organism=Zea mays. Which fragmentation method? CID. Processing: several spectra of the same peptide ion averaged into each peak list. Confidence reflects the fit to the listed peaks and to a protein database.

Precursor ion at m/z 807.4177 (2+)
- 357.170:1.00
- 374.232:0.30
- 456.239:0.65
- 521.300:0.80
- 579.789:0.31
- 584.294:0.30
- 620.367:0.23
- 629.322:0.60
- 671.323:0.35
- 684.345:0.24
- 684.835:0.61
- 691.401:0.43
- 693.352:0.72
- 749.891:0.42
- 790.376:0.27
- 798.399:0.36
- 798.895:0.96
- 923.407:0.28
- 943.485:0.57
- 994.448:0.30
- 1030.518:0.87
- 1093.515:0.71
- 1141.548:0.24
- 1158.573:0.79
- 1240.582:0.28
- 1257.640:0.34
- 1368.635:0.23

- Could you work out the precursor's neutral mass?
  With 1.00728 as the proton mass, (m/z − 1.00728) × 2 = 1612.821 Da.

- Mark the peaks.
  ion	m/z
b(3)	357.170
parent-NH3 2+	798.895
y(9)	1030.518
y(4)	521.300
y(10)	1158.573
y(12) 2+	693.352
b(10)	1093.515
b(4)	456.239
y(11) 2+	629.322
y(8)	943.485
y(6)	691.401
y(13) 2+	749.891
parent-H2O 2+	798.399
b(6)	671.323
y(11)	1257.640
y(10) 2+	579.789
b(9)	994.448
b(5)	584.294
y(3)	374.232
b(8)	923.407
b(11)	1240.582
b(7)-H2O	790.376
y(10)-NH3	1141.548
y(12)-H2O 2+	684.345
b(12)	1368.635
y(5)	620.367

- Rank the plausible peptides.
  1. DLQVQSHDAVFQVK 0.99

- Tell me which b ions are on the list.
  b3, b4, b5, b6, b8, b9, b10, b11 and b12.

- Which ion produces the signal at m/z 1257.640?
  m/z 1257.640 is labelled y(11), which refers to the last 11 residues (VQSHDAVFQVK), charge 1+.

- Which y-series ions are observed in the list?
  y3, y4, y5, y6, y8, y9, y10, y11, y12 and y13.

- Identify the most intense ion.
  The ion at m/z 357.170 is b(3), corresponding to the first 3 residues (DLQ), charge 1+.